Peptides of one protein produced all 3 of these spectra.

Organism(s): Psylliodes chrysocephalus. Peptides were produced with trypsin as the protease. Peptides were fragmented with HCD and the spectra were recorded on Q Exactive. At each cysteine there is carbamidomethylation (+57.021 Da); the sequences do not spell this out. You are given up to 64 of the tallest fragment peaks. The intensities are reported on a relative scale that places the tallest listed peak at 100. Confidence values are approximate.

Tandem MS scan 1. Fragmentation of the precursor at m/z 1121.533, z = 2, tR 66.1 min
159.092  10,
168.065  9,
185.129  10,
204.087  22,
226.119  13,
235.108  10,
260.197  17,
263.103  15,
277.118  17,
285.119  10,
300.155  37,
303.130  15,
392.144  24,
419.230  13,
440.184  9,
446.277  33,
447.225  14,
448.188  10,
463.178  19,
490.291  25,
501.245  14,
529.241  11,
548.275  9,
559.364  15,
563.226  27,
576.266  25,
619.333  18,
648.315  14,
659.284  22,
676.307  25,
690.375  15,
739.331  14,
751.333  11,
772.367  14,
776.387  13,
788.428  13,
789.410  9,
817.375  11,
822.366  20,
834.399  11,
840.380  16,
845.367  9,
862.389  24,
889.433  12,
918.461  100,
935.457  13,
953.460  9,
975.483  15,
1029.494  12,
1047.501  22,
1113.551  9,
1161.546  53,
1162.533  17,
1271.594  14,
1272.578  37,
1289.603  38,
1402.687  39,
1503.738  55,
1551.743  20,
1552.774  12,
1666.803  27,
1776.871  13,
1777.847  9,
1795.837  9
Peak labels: 185.13 -> b2, 235.11 -> DF-CO internal, 260.20 -> y2, 263.10 -> DF internal, 277.12 -> FE internal, 300.16 -> b3, 392.14 -> DFE internal, 419.23 -> a4, 440.18 -> FEY internal, 447.23 -> b4, 490.29 -> y4, 548.28 -> a5, 576.27 -> b5, 619.33 -> y5, 690.38 -> y6, 739.33 -> b6, 822.37 -> b7-H2O, 840.38 -> b7, 918.46 -> y8, 935.46 -> b8-H2O, 953.46 -> b8, 1029.49 -> y9-H2O, 1047.50 -> y9, 1161.55 -> y10, 1271.59 -> y11-H2O, 1272.58 -> y11-NH3, 1289.60 -> y11, 1402.69 -> y12, 1503.74 -> y13, 1666.80 -> y14, 1777.85 -> y15-H2O, 1795.84 -> y15
Call: ALDFEYTLQNEPMAETEIK
Estimated probability: 99%

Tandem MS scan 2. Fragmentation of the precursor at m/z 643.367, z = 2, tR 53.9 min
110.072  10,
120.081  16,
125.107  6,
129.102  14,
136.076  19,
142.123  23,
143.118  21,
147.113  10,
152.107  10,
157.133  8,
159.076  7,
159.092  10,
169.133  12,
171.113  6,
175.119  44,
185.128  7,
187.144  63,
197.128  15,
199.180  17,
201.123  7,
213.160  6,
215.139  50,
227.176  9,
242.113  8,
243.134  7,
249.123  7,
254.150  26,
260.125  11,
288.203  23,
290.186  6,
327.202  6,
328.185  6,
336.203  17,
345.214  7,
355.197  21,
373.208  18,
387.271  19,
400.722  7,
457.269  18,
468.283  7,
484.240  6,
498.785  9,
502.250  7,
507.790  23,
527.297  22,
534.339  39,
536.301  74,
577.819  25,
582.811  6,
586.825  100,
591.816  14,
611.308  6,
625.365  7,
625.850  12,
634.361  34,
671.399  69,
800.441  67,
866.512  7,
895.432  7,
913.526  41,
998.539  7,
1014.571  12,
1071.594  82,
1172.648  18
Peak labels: 110.07 -> Imm-H, 120.08 -> Imm-F, 159.08 -> TG internal, 175.12 -> y1, 187.14 -> a2, 197.13 -> b2-H2O, 213.16 -> VI internal, 215.14 -> b2, 242.11 -> TGT-H2O internal, 243.13 -> LE internal, 254.15 -> b3-H2O, 260.13 -> TGT internal, 288.20 -> y2, 336.20 -> y5++, 345.21 -> a4, 355.20 -> b4-H2O, 373.21 -> b4, 387.27 -> y3, 400.72 -> y6++, 457.27 -> y7++, 468.28 -> b5-H2O, 498.79 -> y8-H2O++, 507.79 -> y8++, 527.30 -> y9-H2O++, 534.34 -> y4, 536.30 -> y9++, 577.82 -> y10-H2O++, 586.83 -> y10++, 634.36 -> p-H2O++, 671.40 -> y5, 800.44 -> y6, 913.53 -> y7, 998.54 -> b9, 1014.57 -> y8, 1071.59 -> y9, 1172.65 -> y10
Call: LTGTLEHFVIR
Estimated probability: 99%

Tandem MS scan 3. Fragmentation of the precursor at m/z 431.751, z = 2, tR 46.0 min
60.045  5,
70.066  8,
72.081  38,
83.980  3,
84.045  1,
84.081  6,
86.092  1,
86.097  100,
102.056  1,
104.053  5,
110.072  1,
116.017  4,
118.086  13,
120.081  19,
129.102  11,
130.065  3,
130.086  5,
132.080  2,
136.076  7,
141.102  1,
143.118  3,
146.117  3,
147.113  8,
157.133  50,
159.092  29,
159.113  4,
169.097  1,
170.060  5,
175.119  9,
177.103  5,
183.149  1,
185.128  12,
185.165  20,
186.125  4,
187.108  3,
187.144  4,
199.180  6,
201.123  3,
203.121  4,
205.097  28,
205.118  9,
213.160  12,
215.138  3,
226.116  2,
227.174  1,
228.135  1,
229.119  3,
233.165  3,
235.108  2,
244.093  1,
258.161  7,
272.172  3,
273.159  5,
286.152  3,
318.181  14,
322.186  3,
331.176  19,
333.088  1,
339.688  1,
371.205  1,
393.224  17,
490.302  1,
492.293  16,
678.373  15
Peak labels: 72.08 -> Imm-V, 86.10 -> Imm-L/I, 120.08 -> Imm-F, 157.13 -> a2, 159.09 -> Imm-W, 175.12 -> y1, 185.13 -> b2, 258.16 -> WV-CO internal, 286.15 -> WV internal, 318.18 -> VAF internal, 322.19 -> y2, 331.18 -> y5-NH3++, 339.69 -> y5++, 371.21 -> b3, 393.22 -> y3, 492.29 -> y4, 678.37 -> y5
Call: AIWVAFR
Estimated probability: 90%

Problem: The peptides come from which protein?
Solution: Vitellogenin (PSYICH_LOCUS4678, A0A9P0GB72).